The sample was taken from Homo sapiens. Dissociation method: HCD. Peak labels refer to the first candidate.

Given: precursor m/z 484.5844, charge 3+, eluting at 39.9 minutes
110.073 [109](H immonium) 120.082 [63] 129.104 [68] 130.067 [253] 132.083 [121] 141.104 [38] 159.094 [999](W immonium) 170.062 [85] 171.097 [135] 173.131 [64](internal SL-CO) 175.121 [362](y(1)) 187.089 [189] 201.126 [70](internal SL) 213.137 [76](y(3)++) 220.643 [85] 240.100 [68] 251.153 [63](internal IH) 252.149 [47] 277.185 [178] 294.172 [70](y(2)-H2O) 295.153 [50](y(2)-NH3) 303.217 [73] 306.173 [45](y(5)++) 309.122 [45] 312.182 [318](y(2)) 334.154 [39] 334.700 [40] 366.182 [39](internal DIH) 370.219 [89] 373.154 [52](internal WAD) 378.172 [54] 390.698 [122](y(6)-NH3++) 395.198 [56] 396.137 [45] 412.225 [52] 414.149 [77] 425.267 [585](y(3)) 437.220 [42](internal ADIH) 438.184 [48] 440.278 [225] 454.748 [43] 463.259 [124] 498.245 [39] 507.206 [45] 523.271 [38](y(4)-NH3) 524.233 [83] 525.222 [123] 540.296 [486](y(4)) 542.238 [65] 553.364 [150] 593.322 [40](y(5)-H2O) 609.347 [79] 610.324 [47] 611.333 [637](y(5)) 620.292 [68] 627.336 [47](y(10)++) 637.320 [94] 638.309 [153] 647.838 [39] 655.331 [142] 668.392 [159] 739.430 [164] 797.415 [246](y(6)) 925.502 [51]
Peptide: [+42.0106]-RQQSLWADIHR, probability 90%
Monoisotopic mass: 1450.7429 Da | Matched intensity: 54% | Bond coverage: 7 of 10 | Measured neutral mass: 1450.731 Da